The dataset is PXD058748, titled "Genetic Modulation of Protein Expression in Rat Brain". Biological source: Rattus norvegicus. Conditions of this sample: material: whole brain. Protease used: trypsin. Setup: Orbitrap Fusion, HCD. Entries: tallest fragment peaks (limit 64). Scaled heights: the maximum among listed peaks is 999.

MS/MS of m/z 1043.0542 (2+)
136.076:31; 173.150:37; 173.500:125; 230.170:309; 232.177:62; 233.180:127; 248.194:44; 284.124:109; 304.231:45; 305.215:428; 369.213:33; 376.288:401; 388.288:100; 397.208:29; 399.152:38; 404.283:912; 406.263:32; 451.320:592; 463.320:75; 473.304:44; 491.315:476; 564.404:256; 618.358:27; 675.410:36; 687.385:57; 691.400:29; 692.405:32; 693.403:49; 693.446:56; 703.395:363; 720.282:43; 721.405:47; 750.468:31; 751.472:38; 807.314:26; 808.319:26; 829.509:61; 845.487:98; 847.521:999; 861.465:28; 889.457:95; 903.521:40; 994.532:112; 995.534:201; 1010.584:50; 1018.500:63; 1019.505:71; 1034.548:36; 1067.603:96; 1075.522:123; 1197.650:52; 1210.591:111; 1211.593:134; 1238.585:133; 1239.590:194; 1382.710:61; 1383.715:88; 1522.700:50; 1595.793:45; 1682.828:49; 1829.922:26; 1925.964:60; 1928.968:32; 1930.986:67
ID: [TMTpro]-VSPDGEEGYPGELK[TMTpro] - 0.99
Chemical formula: C80[13C]14H147N17[15N]4O31
Explained intensity: 74%
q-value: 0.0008
Protein: Galactose mutarotase (Galm, Q66HG4)
Location: 132-145
Species: Rattus norvegicus
Observed mass: 2084.094 Da
Order taken from the database: P3-D4, G5-E6
Annotated peaks:
136.076:31 = imm(Y); 173.150:37 = none; 173.500:125 = none; 230.170:309 = none; 232.177:62 = none; 233.180:127 = none; 248.194:44 = none; 284.124:109 = internal PGE; 304.231:45 = none; 305.215:428 = whole tag; 369.213:33 = none; 376.288:401 = a1; 388.288:100 = none; 397.208:29 = internal PGEL; 399.152:38 = internal PDGE; 404.283:912 = b1; 406.263:32 = none; 451.320:592 = y1; 463.320:75 = a2; 473.304:44 = b2-H2O; 491.315:476 = b2; 564.404:256 = y2; 618.358:27 = none; 675.410:36 = none; 687.385:57 = none; 691.400:29 = none; 692.405:32 = none; 693.403:49 = none; 693.446:56 = y3; 703.395:363 = b4; 720.282:43 = none; 721.405:47 = none; 750.468:31 = y4; 751.472:38 = none; 807.314:26 = none; 808.319:26 = none; 829.509:61 = y5-H2O; 845.487:98 = none; 847.521:999 = y5; 861.465:28 = a6; 889.457:95 = b6; 903.521:40 = none; 994.532:112 = none; 995.534:201 = none; 1010.584:50 = y6; 1018.500:63 = b7; 1019.505:71 = b7 isotope; 1034.548:36 = parent-NH3++; 1067.603:96 = y7; 1075.522:123 = b8; 1197.650:52 = none; 1210.591:111 = a9; 1211.593:134 = a9 isotope; 1238.585:133 = b9; 1239.590:194 = b9 isotope; 1382.710:61 = y10; 1383.715:88 = y10 isotope; 1522.700:50 = none; 1595.793:45 = none; 1682.828:49 = none; 1829.922:26 = none; 1925.964:60 = none; 1928.968:32 = none; 1930.986:67 = none